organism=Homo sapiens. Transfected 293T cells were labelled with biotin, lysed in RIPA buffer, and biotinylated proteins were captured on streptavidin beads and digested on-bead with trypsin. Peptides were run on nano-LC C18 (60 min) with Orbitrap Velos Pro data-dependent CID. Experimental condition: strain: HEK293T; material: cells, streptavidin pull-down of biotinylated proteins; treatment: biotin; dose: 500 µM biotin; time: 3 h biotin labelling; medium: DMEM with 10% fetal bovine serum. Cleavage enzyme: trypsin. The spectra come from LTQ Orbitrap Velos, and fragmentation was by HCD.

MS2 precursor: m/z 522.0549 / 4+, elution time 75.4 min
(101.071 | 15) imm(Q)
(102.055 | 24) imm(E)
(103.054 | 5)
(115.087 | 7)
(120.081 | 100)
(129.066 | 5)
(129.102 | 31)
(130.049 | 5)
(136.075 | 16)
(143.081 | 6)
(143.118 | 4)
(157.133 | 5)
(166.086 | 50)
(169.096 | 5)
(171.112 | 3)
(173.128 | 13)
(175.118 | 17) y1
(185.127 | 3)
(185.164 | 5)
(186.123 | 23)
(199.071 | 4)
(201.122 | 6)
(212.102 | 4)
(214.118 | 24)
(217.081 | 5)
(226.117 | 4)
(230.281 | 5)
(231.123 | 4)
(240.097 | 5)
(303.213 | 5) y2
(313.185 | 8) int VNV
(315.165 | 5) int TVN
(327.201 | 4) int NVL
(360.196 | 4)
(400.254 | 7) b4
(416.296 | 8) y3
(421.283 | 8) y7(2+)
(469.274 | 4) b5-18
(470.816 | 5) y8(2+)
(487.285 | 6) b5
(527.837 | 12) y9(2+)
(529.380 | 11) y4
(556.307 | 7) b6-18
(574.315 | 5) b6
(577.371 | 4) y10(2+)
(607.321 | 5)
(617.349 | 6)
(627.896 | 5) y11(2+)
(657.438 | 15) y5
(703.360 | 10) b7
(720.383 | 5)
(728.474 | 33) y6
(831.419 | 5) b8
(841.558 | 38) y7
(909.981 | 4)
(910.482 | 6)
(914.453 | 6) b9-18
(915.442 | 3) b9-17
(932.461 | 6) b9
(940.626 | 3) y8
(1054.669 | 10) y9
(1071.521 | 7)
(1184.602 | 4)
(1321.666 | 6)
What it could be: {"KTGLSSEQTVNVLAQILKR": "high, 99%"}
Molecular formula: C90H161N27O29 | Calculated mass: 2084.1954 Da | Matched intensity: 42% | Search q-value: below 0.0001 | From protein: General transcription factor IIF subunit 1 (GTF2F1, P35269) | Residues: 481-499 | Observed mass: 2084.190 Da | Residues the ladder does not order: K1-L4